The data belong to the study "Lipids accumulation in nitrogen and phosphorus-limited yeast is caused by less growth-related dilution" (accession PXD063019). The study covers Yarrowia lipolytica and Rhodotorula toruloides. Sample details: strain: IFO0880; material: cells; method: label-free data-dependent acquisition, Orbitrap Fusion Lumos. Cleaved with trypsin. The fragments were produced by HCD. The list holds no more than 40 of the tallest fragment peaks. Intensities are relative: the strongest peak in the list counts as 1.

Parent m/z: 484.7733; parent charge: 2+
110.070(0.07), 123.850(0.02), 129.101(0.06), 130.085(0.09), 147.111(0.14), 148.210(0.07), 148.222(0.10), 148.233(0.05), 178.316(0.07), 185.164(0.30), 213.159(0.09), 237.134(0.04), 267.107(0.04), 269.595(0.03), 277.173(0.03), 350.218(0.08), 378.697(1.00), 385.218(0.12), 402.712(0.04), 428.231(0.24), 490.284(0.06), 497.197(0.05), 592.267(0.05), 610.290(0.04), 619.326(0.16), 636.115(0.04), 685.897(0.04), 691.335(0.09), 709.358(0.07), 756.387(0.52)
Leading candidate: IVHEETIK (secure, 99%)
Formula: C43H73N11O14
Mass error: -1.9 ppm
Matched intensity: 80%
Bond coverage: 5 of 7
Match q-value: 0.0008
Assignments: 147.111 y1, 490.284 y4, 619.326 y5, 756.387 y6, 378.697 y6(2+), 428.231 y7(2+), 213.159 b2, 350.218 b3, 129.101 y1-H2O, 130.085 y1-NH3, 237.134 y4-NH3(2+), 691.335 b6-H2O, 402.712 b7-H2O(2+), 185.164 a2, 267.107 internal-HE, 497.197 internal-HEET, 110.070 Imm-H